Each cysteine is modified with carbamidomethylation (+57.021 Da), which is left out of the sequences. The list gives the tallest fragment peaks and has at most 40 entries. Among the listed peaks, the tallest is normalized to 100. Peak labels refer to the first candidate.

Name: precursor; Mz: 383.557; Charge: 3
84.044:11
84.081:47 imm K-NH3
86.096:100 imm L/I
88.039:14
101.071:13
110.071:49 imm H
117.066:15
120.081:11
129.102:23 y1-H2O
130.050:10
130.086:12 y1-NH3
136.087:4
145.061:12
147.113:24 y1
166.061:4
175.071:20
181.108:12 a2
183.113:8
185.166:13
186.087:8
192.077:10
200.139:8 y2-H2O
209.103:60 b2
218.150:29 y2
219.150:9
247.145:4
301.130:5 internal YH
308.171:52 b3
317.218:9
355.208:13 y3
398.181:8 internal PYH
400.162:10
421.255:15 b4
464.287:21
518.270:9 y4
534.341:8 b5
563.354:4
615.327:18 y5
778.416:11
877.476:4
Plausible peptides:
#1 AHVILPYHAK	99%
Modifications: none
Monoisotopic mass: 1147.6502 Da
Matched intensity: 69%
Cleavages seen: 8 of 9
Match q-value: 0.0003
From protein: Adenylosuccinate synthetase (purA, P56137)
Location: 98-107
Species: Helicobacter pylori

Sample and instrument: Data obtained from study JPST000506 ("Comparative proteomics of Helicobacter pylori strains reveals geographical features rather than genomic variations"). Sample details: organism: Helicobacter pylori. Protein cleavage by trypsin.